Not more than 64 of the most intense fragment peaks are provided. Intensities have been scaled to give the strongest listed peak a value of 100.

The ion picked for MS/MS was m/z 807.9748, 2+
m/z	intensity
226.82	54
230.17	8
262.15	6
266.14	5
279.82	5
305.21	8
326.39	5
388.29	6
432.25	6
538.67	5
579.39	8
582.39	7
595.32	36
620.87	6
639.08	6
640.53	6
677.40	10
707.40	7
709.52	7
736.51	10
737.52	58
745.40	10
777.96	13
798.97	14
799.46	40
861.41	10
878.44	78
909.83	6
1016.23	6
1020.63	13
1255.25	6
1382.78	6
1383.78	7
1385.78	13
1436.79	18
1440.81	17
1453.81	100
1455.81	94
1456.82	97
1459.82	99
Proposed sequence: (+304.21)-K(+304.21)PGEYGLSR
Probability correct: 99%
Modifications: a TMTpro tag on the N-terminus and a TMTpro tag on K1 | Molecular formula: C60[13C]14H121N15[15N]4O20 | Theoretical neutral mass: 1613.9386 Da | Precursor mass error: -2.2 ppm | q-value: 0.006 | Taxon: Bdellovibrio bacteriovorus | Residues whose order the peaks leave open: P2-E4
Marked peaks:
226.82	54	?
230.17	8	?
262.15	6	y2
266.14	5	?
279.82	5	?
305.21	8	whole tag
326.39	5	?
388.29	6	?
432.25	6	y4
538.67	5	?
579.39	8	?
582.39	7	?
595.32	36	y5
620.87	6	b6 2+
639.08	6	?
640.53	6	?
677.40	10	b7 2+
707.40	7	?
709.52	7	a1
736.51	10	?
737.52	58	b1
745.40	10	?
777.96	13	?
798.97	14	precursor-H2O 2+
799.46	40	precursor-NH3 2+
861.41	10	y8-NH3
878.44	78	y8
909.83	6	?
1016.23	6	?
1020.63	13	b4
1255.25	6	?
1382.78	6	?
1383.78	7	?
1385.78	13	?
1436.79	18	?
1440.81	17	b8
1453.81	100	?
1455.81	94	?
1456.82	97	?
1459.82	99	?

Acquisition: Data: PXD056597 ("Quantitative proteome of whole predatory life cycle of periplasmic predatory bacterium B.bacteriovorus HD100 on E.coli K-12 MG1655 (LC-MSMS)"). The sample was prepared from Bdellovibrio bacteriovorus HD100. The sample: strain: HD100 and K-12 MG1655; material: cell pellet; genotype: wild type; medium: Ca/HEPES buffer. The enzyme used for digestion was trypsin. The mass spectrometer used for acquisition was Orbitrap Fusion Lumos.